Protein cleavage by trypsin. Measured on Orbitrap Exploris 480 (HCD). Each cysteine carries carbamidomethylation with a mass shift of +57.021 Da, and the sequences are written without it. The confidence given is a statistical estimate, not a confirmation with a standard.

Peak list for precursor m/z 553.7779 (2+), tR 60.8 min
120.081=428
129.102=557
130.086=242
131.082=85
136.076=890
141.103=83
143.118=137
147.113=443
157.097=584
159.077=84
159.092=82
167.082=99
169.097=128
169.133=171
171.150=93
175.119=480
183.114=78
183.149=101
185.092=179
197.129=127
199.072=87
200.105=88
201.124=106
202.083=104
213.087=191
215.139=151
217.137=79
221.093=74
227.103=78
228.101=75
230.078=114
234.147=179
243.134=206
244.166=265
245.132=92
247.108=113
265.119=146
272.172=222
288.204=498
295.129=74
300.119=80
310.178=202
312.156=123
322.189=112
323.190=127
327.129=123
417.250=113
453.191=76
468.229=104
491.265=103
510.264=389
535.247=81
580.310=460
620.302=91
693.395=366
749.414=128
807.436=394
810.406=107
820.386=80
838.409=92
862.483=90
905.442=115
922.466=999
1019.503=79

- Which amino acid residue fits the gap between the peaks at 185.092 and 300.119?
  Gap: 115.027 | Match: asparagine (N) with deamidation | Residue mass: 115.027

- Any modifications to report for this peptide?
  Yes. On the peptide: deamidation on N3.

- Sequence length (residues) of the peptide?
  It has 9 residues.

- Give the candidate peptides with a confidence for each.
  #1 SPN[Deamidated]NIYEIR | very high

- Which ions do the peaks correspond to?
  136.076: Y immonium; 157.097: a2; 167.082: b2-H2O; 175.119: y1; 185.092: b2; 202.083: internal N[Deamidated]N-CO; 213.087: internal PN[Deamidated]; 215.139: internal EI-CO; 230.078: internal N[Deamidated]N; 243.134: internal EI; 288.204: y2; 300.119: b3; 327.129: internal PN[Deamidated]N; 417.250: y3; 510.264: y8++; 580.310: y4; 693.395: y5; 807.436: y6; 905.442: y7-NH3; 922.466: y7

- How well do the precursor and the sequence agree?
  Theory gives m/z 553.7775; the error is then +0.8 ppm.

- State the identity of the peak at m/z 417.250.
  m/z 417.250 is y3: the last 3 residues (EIR), charge 1+.

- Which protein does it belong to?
  NIPSNAP protein (Q2F671), residues 169 to 177 (not unique: other genes encoding it, 1).

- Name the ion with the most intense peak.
  What appears at m/z 922.466 is y7, namely the last 7 residues (NNIYEIR), charge 1+.